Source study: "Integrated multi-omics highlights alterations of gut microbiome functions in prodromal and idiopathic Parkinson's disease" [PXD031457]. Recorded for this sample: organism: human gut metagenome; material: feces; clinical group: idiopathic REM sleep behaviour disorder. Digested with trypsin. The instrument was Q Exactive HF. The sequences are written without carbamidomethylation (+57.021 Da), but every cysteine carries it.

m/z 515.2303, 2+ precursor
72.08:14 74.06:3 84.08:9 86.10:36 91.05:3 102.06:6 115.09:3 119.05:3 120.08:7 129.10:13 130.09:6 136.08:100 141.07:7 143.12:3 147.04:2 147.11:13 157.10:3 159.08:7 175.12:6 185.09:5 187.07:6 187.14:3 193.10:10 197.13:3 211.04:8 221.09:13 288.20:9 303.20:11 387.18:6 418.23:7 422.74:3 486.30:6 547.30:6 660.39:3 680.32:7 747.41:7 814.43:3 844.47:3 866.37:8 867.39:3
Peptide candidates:
* YGEFDDGVK (0.99)
Mods: none
Elemental formula: C46H64N10O17
Theoretical neutral mass: 1028.4451 Da
Precursor mass error: +0.9 ppm
Backbone bonds with an ion: 5 of 8
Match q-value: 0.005
Fragment matches:
147.11: y1
303.20: y3
418.23: y4
680.32: y6
221.09: b2
129.10: y1-H2O
130.09: y1-NH3
193.10: a2
157.10: internal-GV
159.08: internal-GE-CO
187.07: internal-GE
72.08: immonium V
84.08: immonium K-NH3
102.06: immonium E
120.08: immonium F
136.08: immonium Y